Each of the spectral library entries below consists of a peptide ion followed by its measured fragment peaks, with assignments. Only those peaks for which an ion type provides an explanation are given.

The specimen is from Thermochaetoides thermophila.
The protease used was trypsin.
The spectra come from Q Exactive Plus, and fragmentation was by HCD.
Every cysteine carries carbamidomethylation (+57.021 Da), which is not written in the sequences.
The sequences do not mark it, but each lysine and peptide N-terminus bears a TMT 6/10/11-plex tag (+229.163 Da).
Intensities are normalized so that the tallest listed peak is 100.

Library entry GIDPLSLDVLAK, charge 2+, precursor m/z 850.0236
230.170 17 tag ion
287.191 7 b1
316.149 1 internal-SLD
372.280 7 a2
376.275 16 y1
400.275 9 b2
447.312 15 y2
515.302 100 b3
526.287 3 internal-PLSLD
560.396 12 y3
612.355 2 b4
625.356 2 internal-PLSLDV
659.465 18 y4
697.445 3 a5
725.440 6 b5
774.492 7 y5
784.476 1 a6
794.458 2 b6-H2O
812.472 4 b6
841.020 5 precursor-H2O 2+
887.576 4 y6
925.556 2 b7
974.608 7 y7
1040.583 12 b8
1087.693 1 y8
1139.650 4 b9
1166.740 1 y9-H2O
1184.744 32 y9
1252.735 3 b10
1299.772 2 y10
Probability correct: 99%

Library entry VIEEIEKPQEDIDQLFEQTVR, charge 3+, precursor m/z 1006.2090
175.118 28 y1
230.170 100 tag ion
301.243 28 a1
329.237 54 b1
442.321 23 b2
503.293 24 y4
571.364 25 b3
650.399 74 b7 2+
700.407 35 b4
729.438 13 internal-EIEK
762.955 12 b9 2+
763.456 15 b9 2+ M+1
779.405 12 y6
813.488 18 b5
827.474 15 b10 2+
884.989 54 b11 2+
941.532 10 b12 2+
942.534 35 b6
999.045 50 b13 2+
1000.207 11 precursor-H2O 3+
1020.545 50 y8
1038.051 20 y15 2+
1038.551 38 y15 2+ M+1
1063.072 23 b14 2+
1102.571 10 y16 2+
1119.619 15 b15 2+
1120.116 24 b15 2+ M+1
1135.573 13 y9
1248.655 24 y10
1249.661 24 y10 M+1
1288.158 11 y19 2+
1288.660 23 y19 2+ M+1
1299.793 10 b7
1344.701 15 y20 2+
1345.199 42 y20 2+ M+1
Probability correct: 99%